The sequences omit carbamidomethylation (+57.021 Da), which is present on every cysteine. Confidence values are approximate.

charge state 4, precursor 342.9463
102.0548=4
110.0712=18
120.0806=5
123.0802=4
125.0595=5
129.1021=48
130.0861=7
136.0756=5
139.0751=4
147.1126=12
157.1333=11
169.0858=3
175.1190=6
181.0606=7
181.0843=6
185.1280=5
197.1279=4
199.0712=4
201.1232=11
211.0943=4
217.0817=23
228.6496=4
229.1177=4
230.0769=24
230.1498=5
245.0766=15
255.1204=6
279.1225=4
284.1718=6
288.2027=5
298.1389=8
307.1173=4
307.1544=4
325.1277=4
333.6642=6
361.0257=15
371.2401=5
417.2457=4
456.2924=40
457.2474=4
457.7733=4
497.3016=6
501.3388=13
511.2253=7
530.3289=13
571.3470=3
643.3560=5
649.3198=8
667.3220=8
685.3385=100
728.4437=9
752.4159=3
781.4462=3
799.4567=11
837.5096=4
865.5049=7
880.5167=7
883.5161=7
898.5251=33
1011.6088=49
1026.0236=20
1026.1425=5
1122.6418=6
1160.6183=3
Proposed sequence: LDELVRPYVHK
Confidence: firm
Modifications: none | Elemental formula: C63H101N17O17 | Monoisotopic mass: 1367.7561 Da | Precursor error: -0.0 ppm | Explained intensity: 32% | Backbone bonds with an ion: 7 of 10 | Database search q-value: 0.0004
Ions assigned: 1011.61 -> y8 | 129.10 -> y1-18 | 898.53 -> y7 | 110.07 -> imm H | 147.11 -> y1 | 799.46 -> y6 | 201.12 -> a2 | 130.09 -> y1-17 | 284.17 -> y2 | 1122.64 -> y9-18 | 643.36 -> y5 | 136.08 -> imm Y | 229.12 -> b2 | 102.05 -> imm E

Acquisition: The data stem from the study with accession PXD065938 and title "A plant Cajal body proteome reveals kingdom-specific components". Sampled organism(s): Nicotiana benthamiana. Sample details: material: leaf nuclear fractions and isolated Cajal bodies; extract: fluorescence-activated sorted nuclei and particles, crosslink reversed; method: label-free, Orbitrap Exploris 480, top20 HCD; pooled peak list. Protease used: trypsin. Fragment m/z values are singly charged equivalents where a charge could be assigned, and as recorded otherwise.